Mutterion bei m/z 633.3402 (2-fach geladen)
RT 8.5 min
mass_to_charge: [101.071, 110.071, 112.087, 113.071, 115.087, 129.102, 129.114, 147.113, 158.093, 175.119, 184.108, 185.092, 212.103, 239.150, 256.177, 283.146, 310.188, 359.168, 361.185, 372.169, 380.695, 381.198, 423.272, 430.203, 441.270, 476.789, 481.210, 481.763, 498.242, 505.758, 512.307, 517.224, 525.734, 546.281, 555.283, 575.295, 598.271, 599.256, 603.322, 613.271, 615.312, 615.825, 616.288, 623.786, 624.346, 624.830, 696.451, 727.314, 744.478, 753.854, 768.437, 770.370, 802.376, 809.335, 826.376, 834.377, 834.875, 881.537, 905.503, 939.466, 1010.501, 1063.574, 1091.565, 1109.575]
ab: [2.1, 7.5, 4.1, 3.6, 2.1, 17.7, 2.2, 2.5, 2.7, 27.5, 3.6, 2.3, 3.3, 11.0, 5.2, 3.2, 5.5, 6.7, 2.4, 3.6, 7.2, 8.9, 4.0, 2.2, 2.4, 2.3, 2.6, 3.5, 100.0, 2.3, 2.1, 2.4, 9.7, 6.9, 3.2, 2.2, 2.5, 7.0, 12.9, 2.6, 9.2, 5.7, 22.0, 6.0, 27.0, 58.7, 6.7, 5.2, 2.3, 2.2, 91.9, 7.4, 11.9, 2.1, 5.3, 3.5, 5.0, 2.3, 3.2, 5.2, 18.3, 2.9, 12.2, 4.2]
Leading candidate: VRALVNDHGER
Confidence: high, 99%
Alternative assignments: none in contention
Molecular formula: C52H88N20O17
Calculated monoisotopic mass: 1264.6636 Da
Share of listed intensity explained: 63%
Bonds covered: 9 of 10
Protein: Translation initiation factor IF-2 (infB, B2UQQ3)
Position in protein: 400-410
Order not shown by the fragments: V1-R2
What each peak is: 110.071 immonium H; 112.087 immonium R-NH3; 129.114 immonium R; 158.093 y1-NH3; 175.119 y1; 239.150 b2-NH3; 256.177 b2; 310.188 b3-NH3; 361.185 y3; 423.272 b4-NH3; 481.210 y4-NH3; 481.763 b9²⁺; 498.242 y4; 505.758 y9²⁺; 546.281 b10²⁺; 575.295 y10-NH3²⁺; 613.271 y5; 624.830 precursor-NH3²⁺; 727.314 y6; 768.437 b7; 826.376 y7; 905.503 b8; 939.466 y8; 1010.501 y9; 1091.565 b10

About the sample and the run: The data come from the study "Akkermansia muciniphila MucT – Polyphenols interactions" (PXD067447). The sample was prepared from Akkermansia muciniphila ATCC BAA-835. Enzyme used for proteolysis: trypsin. Fragmentation: HCD; instrument: Orbitrap Exploris 480.